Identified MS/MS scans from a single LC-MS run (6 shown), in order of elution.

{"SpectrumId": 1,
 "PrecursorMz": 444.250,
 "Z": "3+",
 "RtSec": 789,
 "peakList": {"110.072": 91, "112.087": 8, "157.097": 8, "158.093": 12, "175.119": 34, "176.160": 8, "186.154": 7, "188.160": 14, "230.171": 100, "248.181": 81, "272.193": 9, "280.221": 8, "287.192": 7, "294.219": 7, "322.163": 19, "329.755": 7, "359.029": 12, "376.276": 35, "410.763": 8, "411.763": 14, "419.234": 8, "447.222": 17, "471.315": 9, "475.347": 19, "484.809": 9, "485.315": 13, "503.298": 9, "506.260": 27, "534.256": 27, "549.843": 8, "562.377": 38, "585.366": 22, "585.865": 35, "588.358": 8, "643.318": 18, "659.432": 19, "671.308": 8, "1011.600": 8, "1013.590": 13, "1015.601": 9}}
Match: (tmt)-GC(cam)SHPSVK(tmt) isolated at M+1
Confidence: near certain, 99%
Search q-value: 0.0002 | Protein match: von Willebrand factor (VWF, P04275)
Assignments: 376.276 -> y1 | 475.347 -> y2 | 562.377 -> y3 | 659.432 -> y4 | 287.192 -> b1 | 447.222 -> b2 | 534.256 -> b3 | 671.308 -> b4 | 506.260 -> a3 | 643.318 -> a4 | 110.072 -> Imm-H | 230.171 -> cleaved tag

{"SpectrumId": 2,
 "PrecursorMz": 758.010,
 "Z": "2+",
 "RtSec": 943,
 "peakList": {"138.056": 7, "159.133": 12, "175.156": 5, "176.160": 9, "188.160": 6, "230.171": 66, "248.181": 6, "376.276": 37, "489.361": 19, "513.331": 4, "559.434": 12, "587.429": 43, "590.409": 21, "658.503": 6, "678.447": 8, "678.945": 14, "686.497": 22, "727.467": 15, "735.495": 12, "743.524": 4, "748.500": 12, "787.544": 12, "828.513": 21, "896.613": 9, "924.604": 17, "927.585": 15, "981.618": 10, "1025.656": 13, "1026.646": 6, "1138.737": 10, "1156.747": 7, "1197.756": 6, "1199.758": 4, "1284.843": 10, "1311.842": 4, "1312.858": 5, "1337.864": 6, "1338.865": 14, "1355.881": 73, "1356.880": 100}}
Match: (tmt)-K(tmt)VTHTLK(tmt) isolated at M+1
Confidence: near certain, 99%
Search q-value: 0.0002 | Protein match: Stromelysin-1 (MMP3, P08254)
Assignments: 376.276 -> y1 | 489.361 -> y2 | 590.409 -> y3 | 727.467 -> y4 | 828.513 -> y5 | 927.585 -> y6 | 587.429 -> b1 | 686.497 -> b2 | 787.544 -> b3 | 924.604 -> b4 | 1025.656 -> b5 | 513.331 -> b5++ | 1138.737 -> b6 | 559.434 -> a1 | 658.503 -> a2 | 896.613 -> a4 | 748.500 -> precursor-H2O++ | 230.171 -> cleaved tag

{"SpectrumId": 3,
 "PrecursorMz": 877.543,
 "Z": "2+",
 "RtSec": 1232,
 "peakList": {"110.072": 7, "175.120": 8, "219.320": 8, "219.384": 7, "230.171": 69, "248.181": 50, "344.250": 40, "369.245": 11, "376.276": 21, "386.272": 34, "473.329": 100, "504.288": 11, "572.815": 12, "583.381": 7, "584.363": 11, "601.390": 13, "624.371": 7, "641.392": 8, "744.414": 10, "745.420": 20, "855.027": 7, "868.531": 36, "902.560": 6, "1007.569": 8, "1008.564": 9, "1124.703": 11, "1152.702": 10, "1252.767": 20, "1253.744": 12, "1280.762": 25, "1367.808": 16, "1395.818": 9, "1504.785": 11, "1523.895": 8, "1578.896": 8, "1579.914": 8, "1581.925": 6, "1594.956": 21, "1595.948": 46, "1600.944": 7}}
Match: (tmt)-RPASPISTIQPK(tmt) isolated at M+1
Confidence: near certain, 99%
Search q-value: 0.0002 | Protein match: Complement component C8 gamma chain (C8G, P07360)
Assignments: 376.276 -> y1 | 473.329 -> y2 | 601.390 -> y3 | 902.560 -> y6 | 1367.808 -> y11 | 386.272 -> b1 | 641.392 -> b4 | 1152.702 -> b9 | 1280.762 -> b10 | 583.381 -> y3-H2O | 584.363 -> y3-NH3 | 1252.767 -> y10-H2O | 1253.744 -> y10-NH3 | 624.371 -> b4-NH3 | 1124.703 -> a9 | 868.531 -> precursor-NH3++ | 230.171 -> cleaved tag

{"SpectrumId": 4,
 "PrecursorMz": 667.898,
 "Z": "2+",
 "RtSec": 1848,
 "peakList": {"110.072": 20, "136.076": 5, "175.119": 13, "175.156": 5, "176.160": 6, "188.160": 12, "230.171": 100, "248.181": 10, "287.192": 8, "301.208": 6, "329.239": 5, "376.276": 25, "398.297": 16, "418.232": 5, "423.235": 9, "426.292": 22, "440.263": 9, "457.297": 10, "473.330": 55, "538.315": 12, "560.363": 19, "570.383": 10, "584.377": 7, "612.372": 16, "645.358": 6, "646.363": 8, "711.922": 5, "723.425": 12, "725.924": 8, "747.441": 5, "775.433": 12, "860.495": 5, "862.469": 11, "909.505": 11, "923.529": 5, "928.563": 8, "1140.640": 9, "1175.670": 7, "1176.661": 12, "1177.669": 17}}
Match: (tmt)-PVWYSPK(tmt)
Confidence: near certain, 99%
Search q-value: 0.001 | Protein match: Bifunctional glutamate/proline--tRNA ligase (EPRS1, P07814)
Assignments: 376.276 -> y1 | 473.330 -> y2 | 560.363 -> y3 | 723.425 -> y4 | 909.505 -> y5 | 426.292 -> b2 | 612.372 -> b3 | 775.433 -> b4 | 862.469 -> b5 | 398.297 -> a2 | 584.377 -> a3 | 747.441 -> a4 | 136.076 -> Imm-Y | 230.171 -> cleaved tag

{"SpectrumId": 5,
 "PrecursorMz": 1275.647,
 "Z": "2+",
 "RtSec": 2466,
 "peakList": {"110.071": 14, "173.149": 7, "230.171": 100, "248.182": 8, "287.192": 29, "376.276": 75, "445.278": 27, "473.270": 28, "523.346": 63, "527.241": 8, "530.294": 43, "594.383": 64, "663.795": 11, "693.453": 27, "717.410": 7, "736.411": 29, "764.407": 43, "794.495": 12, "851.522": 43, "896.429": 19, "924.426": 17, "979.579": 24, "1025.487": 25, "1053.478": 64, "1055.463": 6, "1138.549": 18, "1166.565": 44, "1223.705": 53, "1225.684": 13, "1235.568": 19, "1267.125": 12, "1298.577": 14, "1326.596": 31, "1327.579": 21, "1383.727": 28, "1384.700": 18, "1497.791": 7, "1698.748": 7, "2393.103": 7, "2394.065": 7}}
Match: (tmt)-GWGPHC(cam)EIC(cam)PFQGTVAFK(tmt) isolated at M+1
Confidence: near certain, 99%
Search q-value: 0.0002 | Protein match: Fibrillin-1 (FBN1, P35555)
Assignments: 376.276 -> y1 | 523.346 -> y2 | 594.383 -> y3 | 693.453 -> y4 | 794.495 -> y5 | 851.522 -> y6 | 979.579 -> y7 | 1223.705 -> y9 | 1383.727 -> y10 | 287.192 -> b1 | 473.270 -> b2 | 530.294 -> b3 | 764.407 -> b5 | 924.426 -> b6 | 1053.478 -> b7 | 1166.565 -> b8 | 1326.596 -> b9 | 663.795 -> b9++ | 445.278 -> a2 | 736.411 -> a5 | 1025.487 -> a7 | 110.071 -> Imm-H | 230.171 -> cleaved tag

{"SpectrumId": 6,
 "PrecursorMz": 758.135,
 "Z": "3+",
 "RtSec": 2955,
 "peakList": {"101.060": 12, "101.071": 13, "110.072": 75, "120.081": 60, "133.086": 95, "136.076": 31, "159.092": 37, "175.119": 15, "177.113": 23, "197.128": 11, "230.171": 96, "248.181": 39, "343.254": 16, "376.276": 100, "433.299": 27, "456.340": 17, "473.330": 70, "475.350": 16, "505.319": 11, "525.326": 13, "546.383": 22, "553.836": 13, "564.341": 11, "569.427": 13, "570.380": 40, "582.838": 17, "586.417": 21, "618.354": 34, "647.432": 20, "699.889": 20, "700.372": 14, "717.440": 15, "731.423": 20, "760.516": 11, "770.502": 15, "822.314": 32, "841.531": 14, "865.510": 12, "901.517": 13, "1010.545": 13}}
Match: (tmt)-K(tmt)DFVSEAYLITLGK(tmt) isolated at M+1
Confidence: very likely, 85%
Also possible: (tmt)-K(tmt)DFVSEAYLLTLGK(tmt) isolated at M+1 (long shot, 5%)
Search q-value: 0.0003
Assignments, assuming the first: 376.276 -> y1 | 433.299 -> y2 | 546.383 -> y3 | 647.432 -> y4 | 760.516 -> y5 | 582.838 -> b6++ | 618.354 -> b7++ | 699.889 -> b8++ | 120.081 -> Imm-F | 136.076 -> Imm-Y | 230.171 -> cleaved tag

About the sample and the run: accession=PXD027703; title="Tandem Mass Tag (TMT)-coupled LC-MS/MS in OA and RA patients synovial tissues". Sampled organism(s): Homo sapiens. Quantitative proteomics comparing synovial tissue from rheumatoid arthritis and osteoarthritis patients undergoing joint replacement. Patient samples were pooled into three groups per disease, TMT-labelled, combined into one multiplex and fractionated by high pH reversed phase; each run is one fraction of the mixed sample. The digest was prepared with trypsin. Fragmentation: HCD; instrument: Q Exactive.